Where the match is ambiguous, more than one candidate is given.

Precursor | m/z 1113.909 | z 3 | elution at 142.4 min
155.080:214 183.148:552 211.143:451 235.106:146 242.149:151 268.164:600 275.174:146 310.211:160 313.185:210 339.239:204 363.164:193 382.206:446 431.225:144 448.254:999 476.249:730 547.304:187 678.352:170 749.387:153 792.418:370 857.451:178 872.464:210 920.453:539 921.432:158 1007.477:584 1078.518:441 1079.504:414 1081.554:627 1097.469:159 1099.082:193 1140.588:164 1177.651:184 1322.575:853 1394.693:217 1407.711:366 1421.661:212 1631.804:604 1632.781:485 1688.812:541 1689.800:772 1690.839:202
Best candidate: AYAGLPIGNPLAEGTLIGPLVDEASGNAMTDALK [good]
Calculated mass: 3338.7068 Da; Share of listed intensity explained: 66%; Backbone bonds with an ion: 14 of 33; Protein: aldehyde dehydrogenase (NAD(+)) (aasadh, Q5LX23); Neutral mass: 3338.705 Da; Order not shown by the fragments: A1-Y2, A3-G4, P6-N9, P10-I17, P19-L20, D22-E23, G26-N27, T30-K34
Peak annotations:
- 547.304: y5
- 678.352: y6
- 749.387: y7
- 920.453: y9
- 1007.477: y10
- 1078.518: y11
- 1322.575: y13
- 1421.661: y14
- 1631.804: y16
- 1688.812: y17
- 235.106: b2
- 363.164: b4
- 476.249: b5
- 857.451: b9
- 1407.711: b15-18
- 448.254: a5
- 155.080: int(GP)
- 183.148: int(LP-28)
- 211.143: int(LP)
- 242.149: int(AGL)
- 268.164: int(GLP)
- 310.211: int(PLV)
- 382.206: int(PIGN)

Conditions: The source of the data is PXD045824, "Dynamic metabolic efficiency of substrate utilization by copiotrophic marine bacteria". Organisms in this study: Alteromonas macleodii and Ruegeria pomeroyi DSS-3. Experimental condition: strain: DSS-3; material: cells; medium: glucose + acetate. Proteins were proteolysed with trypsin. MS/MS acquired on Orbitrap Fusion.